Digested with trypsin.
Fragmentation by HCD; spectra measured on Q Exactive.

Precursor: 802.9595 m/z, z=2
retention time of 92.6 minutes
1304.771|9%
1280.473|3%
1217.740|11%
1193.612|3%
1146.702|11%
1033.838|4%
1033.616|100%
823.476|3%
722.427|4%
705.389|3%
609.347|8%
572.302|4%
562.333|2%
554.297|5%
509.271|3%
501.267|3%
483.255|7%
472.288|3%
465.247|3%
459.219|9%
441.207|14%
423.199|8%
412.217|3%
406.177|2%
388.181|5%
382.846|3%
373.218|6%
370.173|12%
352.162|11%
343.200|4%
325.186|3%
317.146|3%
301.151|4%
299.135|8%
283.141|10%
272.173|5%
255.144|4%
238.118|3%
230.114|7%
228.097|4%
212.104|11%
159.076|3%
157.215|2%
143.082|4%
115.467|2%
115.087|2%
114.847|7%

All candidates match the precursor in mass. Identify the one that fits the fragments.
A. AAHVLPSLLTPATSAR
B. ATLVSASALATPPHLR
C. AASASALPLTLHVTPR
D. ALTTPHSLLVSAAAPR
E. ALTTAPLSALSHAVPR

Answer: C
b and y ions matched to peaks: 1 for A, 0 for B, 16 for C, 2 for D and 1 for E.

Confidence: secure, 99%
Peak assignments: a2 at 115.087; b2 at 143.082; internal AS at 159.076; b3-H2O at 212.104; b3 at 230.114; y2-NH3 at 255.144; y2 at 272.173; b4-H2O at 283.141; b4 at 301.151; internal ASAS at 317.146; internal ASAL at 343.200; b5-H2O at 370.173; y3 at 373.218; b5 at 388.181; b6-H2O at 441.207; b6 at 459.219; y4 at 472.288; b7-H2O at 554.297; internal PLTLH at 562.333; b7 at 572.302; y5 at 609.347; y6 at 722.427; y7 at 823.476; y9 at 1033.616; y10 at 1146.702; y11 at 1217.740; y12 at 1304.771